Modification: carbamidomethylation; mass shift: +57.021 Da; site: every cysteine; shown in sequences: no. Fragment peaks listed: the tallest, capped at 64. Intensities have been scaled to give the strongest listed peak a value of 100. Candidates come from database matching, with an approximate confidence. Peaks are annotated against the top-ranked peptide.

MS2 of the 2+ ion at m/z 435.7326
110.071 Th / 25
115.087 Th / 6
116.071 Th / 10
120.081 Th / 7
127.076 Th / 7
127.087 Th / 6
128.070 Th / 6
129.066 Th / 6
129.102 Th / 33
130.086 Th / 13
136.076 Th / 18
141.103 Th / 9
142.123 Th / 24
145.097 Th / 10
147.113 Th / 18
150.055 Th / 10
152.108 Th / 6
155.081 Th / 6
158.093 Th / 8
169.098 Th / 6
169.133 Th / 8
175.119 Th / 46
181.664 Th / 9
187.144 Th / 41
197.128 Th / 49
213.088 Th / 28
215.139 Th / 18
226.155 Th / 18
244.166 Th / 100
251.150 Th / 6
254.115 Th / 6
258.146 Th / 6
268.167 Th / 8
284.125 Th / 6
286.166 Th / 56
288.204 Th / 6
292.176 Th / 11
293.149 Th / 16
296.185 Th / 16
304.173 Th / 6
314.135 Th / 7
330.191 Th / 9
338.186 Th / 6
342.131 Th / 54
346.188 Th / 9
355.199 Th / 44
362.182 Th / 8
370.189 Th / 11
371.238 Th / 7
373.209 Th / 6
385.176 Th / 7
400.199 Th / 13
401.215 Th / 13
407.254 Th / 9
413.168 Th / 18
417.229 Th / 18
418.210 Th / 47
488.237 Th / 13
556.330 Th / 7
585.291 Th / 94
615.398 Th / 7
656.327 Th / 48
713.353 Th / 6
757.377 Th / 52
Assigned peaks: y1 +K 147.113; y2 +P 244.166; y3 +E 373.209; y4 +D 488.237; y5 +P 585.291; y5(2+) 293.149; y6 +A 656.327; y7 +T 757.377; b2 +IT 215.139; y1-H2O 129.102; y1-NH3 130.086; y2-H2O 226.155; y3-H2O 355.199; y7-H2O(2+) 370.189; b2-H2O 197.128; b3-H2O 268.167; a2 187.144; internal AP-CO 141.103; internal AP 169.098; internal PD 213.088; internal APD 284.125; internal PDE 342.131; internal APDE 413.168
Sequence: ITAPDEPK
Certainty: 0.99
Modifications: none
Elemental formula: C38H63N9O14
Monoisotopic mass: 869.4494 Da
Precursor error: +1.4 ppm
Explained intensity: 58%
Bond coverage: 7 of 7
Residues the ladder does not order: none

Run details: The sample was taken from Mycobacterium tuberculosis H37Rv. For digestion, trypsin was used. Recorded on Orbitrap Eclipse.